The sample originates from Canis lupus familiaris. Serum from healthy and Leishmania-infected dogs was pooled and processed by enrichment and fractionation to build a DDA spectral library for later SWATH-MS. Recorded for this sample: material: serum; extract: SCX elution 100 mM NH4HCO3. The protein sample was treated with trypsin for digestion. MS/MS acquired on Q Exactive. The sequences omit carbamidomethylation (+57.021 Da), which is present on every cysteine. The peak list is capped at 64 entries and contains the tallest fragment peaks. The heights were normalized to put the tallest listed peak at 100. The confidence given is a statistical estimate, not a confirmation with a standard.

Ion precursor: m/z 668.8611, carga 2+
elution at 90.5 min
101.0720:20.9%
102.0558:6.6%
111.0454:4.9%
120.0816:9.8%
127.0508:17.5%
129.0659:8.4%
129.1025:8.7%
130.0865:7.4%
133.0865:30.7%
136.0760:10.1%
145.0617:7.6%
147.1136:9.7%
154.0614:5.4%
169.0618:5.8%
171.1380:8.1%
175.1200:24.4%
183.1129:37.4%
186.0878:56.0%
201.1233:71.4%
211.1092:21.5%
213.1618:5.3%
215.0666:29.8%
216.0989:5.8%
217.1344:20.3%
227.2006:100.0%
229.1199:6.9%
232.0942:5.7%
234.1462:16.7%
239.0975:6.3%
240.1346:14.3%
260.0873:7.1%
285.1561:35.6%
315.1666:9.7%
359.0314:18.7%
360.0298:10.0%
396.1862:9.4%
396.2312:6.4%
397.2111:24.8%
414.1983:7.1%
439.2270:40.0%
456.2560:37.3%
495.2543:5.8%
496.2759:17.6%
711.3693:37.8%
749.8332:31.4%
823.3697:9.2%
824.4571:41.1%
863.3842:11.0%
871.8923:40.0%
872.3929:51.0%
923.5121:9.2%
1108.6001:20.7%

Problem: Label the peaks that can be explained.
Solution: 101.07 is Q immonium | 102.06 is a_1 | 129.10 is y_1-H2O | 130.09 is y_1-NH3 | 136.08 is Y immonium | 147.11 is y_1 | 201.12 is a_2 | 211.11 is b_2-H2O | 229.12 is b_2 | 234.15 is y_2 | 285.16 is int VGQ | 315.17 is int SQV | 396.19 is b_4-H2O | 397.21 is y_3 | 414.20 is b_4 | 495.25 is b_5-H2O | 496.28 is y_4 | 711.37 is y_6 | 824.46 is y_7 | 923.51 is y_8 | 1108.60 is y_10

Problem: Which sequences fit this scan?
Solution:
  EVGQVLSQVYSK, near certain, 99%

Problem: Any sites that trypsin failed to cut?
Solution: The peptide contains none.